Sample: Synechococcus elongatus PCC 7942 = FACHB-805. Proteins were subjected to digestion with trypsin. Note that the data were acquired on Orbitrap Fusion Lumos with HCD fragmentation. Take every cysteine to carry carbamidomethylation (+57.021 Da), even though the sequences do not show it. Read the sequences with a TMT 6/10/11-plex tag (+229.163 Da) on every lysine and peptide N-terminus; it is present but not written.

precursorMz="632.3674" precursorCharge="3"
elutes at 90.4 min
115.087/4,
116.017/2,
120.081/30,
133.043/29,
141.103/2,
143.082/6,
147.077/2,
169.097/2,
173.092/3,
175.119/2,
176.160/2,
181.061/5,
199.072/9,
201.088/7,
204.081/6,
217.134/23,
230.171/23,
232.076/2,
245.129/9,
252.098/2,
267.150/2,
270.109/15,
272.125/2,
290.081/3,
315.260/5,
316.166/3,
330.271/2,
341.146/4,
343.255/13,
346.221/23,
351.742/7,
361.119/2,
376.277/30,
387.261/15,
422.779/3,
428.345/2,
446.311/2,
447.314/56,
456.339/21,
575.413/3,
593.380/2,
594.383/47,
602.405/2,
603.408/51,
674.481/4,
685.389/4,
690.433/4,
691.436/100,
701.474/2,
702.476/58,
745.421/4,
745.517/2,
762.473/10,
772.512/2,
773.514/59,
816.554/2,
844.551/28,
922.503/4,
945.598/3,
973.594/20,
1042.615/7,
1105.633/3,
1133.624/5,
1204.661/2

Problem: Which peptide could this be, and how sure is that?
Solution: ILFVAAECAPFAK 99%

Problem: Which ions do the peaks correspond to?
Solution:
115.087 → internal AA-CO
120.081 → immonium F
133.043 → immonium C(cam)
141.103 → internal AP-CO
143.082 → internal AA
169.097 → internal AP
173.092 → internal AE-CO
201.088 → internal AE
204.081 → internal CA-CO
217.134 → internal PF-CO
230.171 → tag ion
232.076 → internal CA
245.129 → internal PF
272.125 → internal AAE
290.081 → internal EC
315.260 → a1
316.166 → internal APF
343.255 → b1
346.221 → y4++
361.119 → internal AEC
376.277 → y1
428.345 → a2
447.314 → y2
456.339 → b2
575.413 → a3
594.383 → y3
603.408 → b3
674.481 → a4
691.436 → y4
702.476 → b4
745.517 → a5
762.473 → y5
773.514 → b5
816.554 → a6
844.551 → b6
922.503 → y6
945.598 → a7
973.594 → b7
1105.633 → a8
1133.624 → b8
1204.661 → b9

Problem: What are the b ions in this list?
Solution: b1, b2, b3, b4, b5, b6, b7, b8 and b9.

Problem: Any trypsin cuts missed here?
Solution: No.